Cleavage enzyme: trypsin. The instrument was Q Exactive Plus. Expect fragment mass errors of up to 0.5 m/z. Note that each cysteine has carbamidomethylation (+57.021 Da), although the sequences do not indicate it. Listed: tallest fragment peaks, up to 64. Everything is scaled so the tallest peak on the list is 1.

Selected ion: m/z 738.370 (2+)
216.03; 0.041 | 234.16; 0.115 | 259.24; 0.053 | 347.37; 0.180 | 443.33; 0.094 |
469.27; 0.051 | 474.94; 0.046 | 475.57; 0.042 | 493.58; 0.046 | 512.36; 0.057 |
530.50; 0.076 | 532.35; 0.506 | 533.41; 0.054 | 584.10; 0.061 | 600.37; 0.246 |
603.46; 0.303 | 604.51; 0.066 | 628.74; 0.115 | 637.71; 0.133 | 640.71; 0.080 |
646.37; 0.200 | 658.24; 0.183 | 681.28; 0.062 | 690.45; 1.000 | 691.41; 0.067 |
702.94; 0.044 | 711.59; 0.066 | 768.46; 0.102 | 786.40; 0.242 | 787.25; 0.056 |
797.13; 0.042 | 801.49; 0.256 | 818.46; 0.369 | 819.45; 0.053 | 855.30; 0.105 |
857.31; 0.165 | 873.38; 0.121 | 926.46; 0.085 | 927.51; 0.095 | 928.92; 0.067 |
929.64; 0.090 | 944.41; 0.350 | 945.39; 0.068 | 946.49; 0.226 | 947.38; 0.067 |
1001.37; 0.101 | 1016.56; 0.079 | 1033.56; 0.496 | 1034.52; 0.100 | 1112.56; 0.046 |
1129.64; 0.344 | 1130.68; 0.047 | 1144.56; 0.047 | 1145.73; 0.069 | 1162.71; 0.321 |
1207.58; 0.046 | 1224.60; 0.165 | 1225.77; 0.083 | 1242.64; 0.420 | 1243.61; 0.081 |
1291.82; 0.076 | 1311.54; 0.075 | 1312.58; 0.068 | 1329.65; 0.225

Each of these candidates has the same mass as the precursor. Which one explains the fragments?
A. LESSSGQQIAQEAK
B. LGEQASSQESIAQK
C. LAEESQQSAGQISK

Result: C, LAEESQQSAGQISK.

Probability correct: 0.99
What each peak is:
234.16	y2
347.37	y3
532.35	y5
603.46	y6
690.45	y7
818.46	y8
946.49	y9
1033.56	y10
1162.71	y11
646.37	y12^2
443.33	b4
658.24	b6
786.40	b7
873.38	b8
944.41	b9
1001.37	b10
1129.64	b11
1242.64	b12
1329.65	b13
801.49	y8-NH3
1016.56	y10-NH3
1144.56	y11-H2O
512.36	b5-H2O
768.46	b7-H2O
926.46	b9-H2O
927.51	b9-NH3
1112.56	b11-NH3
1224.60	b12-H2O
533.41	y5 iso1
604.51	y6 iso1
691.41	y7 iso1
787.25	b7 iso1
819.45	y8 iso1
945.39	b9 iso1
947.38	y9 iso1
1034.52	y10 iso1
1130.68	b11 iso1
1225.77	b12-H2O iso1
1243.61	b12 iso1